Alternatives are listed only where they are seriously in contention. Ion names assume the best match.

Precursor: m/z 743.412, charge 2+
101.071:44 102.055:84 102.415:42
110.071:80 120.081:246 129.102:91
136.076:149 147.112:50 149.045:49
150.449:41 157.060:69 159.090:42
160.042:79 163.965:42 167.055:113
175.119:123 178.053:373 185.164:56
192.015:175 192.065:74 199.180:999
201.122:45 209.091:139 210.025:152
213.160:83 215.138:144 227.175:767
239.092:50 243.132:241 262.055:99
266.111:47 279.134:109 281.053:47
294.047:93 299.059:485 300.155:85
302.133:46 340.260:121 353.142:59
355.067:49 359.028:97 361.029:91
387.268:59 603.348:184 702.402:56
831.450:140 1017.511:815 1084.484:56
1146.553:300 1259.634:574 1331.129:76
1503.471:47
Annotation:
y1	175.119
y3	387.268
y5	603.348
y6	702.402
y7	831.450
y9	1017.511
y10	1146.553
y11	1259.634
b2	227.175
b3	340.260
a2	199.180
internal VI-CO	185.164
internal VT	201.122
internal VI	213.160
internal LE-CO	215.138
internal LE	243.132
internal LEG	300.155
E immonium	102.055
Best candidate: IILEGEEVTDVIR
P(correct): 0.99
Chemical formula: C65H112N16O23 | Theoretical neutral mass: 1484.8086 Da | Matched intensity: 58%

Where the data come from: The digest was prepared with trypsin. Instrument of acquisition: Orbitrap Fusion. The software merged each recognised isotope cluster into one peak at charge 1.